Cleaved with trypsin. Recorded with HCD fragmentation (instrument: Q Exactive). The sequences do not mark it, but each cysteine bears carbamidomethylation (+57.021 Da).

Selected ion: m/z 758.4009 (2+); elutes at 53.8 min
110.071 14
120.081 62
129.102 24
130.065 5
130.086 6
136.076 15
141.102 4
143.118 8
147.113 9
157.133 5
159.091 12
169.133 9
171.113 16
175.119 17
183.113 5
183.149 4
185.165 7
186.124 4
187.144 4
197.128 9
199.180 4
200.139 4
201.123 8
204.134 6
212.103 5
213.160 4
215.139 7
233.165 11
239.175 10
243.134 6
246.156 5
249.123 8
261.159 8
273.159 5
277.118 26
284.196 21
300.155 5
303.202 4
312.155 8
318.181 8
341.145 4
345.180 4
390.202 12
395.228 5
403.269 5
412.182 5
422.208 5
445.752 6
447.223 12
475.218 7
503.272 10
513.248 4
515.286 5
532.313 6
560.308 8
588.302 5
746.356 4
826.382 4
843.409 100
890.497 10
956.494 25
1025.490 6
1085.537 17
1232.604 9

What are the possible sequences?
LGLFELPNEAWAR
Certainty: 0.99

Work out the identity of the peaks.
175.119 is y1+ | 246.156 is y2+ | 503.272 is y4+ | 746.356 is y6+ | 843.409 is y7+ | 422.208 is y7++ | 956.494 is y8+ | 1085.537 is y9+ | 1232.604 is y10+ | 171.113 is b2+ | 284.196 is b3+ | 560.308 is b5+ | 826.382 is y7-NH3+ | 143.118 is a2+ | 532.313 is a5+ | 212.103 is internal PN | 215.139 is internal EL-CO | 233.165 is internal LF-CO | 243.134 is internal EL | 249.123 is internal FE-CO | 261.159 is internal LF | 277.118 is internal FE | 318.181 is internal GLF | 341.145 is internal PNE | 390.202 is internal LFE | 412.182 is internal PNEA | 447.223 is internal GLFE | 120.081 is immonium F | 159.091 is immonium W

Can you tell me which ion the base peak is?
At m/z 843.409: y7+, corresponding to the last 7 residues (PNEAWAR), charge 1+.

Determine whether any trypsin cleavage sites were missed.
No site was missed.

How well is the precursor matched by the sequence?
A theoretical m/z of 758.4014 puts the error at -0.6 ppm.